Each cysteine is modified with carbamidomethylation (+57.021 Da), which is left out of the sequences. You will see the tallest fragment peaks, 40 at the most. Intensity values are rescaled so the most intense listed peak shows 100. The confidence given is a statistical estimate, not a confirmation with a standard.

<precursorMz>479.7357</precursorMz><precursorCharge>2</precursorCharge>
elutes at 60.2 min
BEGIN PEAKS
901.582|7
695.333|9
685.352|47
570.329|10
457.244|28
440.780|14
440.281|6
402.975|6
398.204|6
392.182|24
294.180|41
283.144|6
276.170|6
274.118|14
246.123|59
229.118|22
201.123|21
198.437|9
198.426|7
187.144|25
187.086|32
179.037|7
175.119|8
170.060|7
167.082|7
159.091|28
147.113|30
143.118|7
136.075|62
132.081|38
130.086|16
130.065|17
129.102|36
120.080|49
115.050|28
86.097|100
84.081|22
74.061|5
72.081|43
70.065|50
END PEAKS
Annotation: 147.113 (y1) | 294.180 (y2) | 457.244 (y3) | 570.329 (y4) | 685.352 (y5) | 274.118 (b2) | 129.102 (y1-H2O) | 130.086 (y1-NH3) | 276.170 (y2-H2O) | 246.123 (a2) | 201.123 (int(DI-CO)) | 229.118 (int(DI)) | 392.182 (int(DIY)) | 84.081 (immonium K-NH3) | 86.097 (immonium L/I) | 120.080 (immonium F) | 136.075 (immonium Y) | 159.091 (immonium W)
Best candidate: SWDIYFK, 99%
Mods: none; Chemical formula: C48H63N9O12; Calculated monoisotopic mass: 957.4596 Da; Precursor error: -2.9 ppm; Bond coverage: 5 of 6; Protein match: 2-oxoglutarate dehydrogenase complex component E1 (A0A3Q0KF78); Protein positions: 62-68; Organism: Schistosoma mansoni; Precursor neutral mass: 957.457 Da; Residues whose order the peaks leave open: S1-W2

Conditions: The biological material was derived from Schistosoma mansoni. Sample conditions: material: esophageal fragment of adult worm; time: adult, 45 days after mouse infection. The protease used was trypsin. The mass spectrometer used for acquisition was Q Exactive HF.